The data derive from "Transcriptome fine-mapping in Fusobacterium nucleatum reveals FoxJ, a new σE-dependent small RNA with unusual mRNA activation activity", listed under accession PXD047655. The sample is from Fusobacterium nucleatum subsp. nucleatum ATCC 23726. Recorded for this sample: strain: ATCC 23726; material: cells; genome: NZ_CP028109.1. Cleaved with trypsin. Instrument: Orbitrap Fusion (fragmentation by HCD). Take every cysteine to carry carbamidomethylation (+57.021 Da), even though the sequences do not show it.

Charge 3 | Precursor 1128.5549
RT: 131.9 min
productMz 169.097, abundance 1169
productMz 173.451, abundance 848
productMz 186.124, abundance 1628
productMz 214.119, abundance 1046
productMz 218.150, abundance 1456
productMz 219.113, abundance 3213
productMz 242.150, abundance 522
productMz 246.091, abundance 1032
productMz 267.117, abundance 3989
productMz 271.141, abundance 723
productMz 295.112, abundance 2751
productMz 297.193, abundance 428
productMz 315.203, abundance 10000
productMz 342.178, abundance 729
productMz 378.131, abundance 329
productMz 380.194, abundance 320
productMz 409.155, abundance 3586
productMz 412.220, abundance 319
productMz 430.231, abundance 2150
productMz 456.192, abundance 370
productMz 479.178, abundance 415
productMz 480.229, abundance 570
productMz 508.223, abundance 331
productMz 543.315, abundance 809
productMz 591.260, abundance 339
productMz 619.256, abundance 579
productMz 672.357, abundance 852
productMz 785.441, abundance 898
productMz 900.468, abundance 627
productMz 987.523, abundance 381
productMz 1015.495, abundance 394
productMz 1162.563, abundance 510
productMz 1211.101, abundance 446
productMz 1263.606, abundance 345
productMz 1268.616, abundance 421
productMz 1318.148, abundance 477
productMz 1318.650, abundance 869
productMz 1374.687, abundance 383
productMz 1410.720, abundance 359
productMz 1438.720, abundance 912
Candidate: YMNVGAIVDVFERPIETWTFDDIEIDPAK
Probability correct: 99%
Mods: none | Molecular formula: C155H231N35O48S | Explained intensity: 88% | Cleavages seen: 17 of 28 | From protein: Electron transfer flavoprotein domain protein (etfB, D5RDU8) | Position in protein: 188-216 | Species: Fusobacterium nucleatum | Measured neutral mass: 3382.643 Da | Order taken from the database: Y1-M2, G5-A6, V10-W18, A28-K29
Peaks accounted for:
315.20	y3
267.12	a2
409.16	b3
295.11	b2
430.23	y4
186.12	int(NV-CO)
218.15	y2
169.10	int(PA)
214.12	int(NV)
246.09	int(MN)
1438.72	y25^2+
785.44	y7
1318.65	y22^2+ isotope
672.36	y6
543.32	y5
342.18	int(NVGA)
271.14	int(NVG)
900.47	y8
619.26	b6-NH3
480.23	a4
242.15	int(GAI)
1162.56	y10
1318.15	y22^2+
1211.10	y20^2+
297.19	y3-H2O
1268.62	y21^2+
479.18	int(TFDD)
1015.50	y9
1374.69	y23^2+
1263.61	y11
508.22	b4
378.13	int(FDD)
412.22	y4-H2O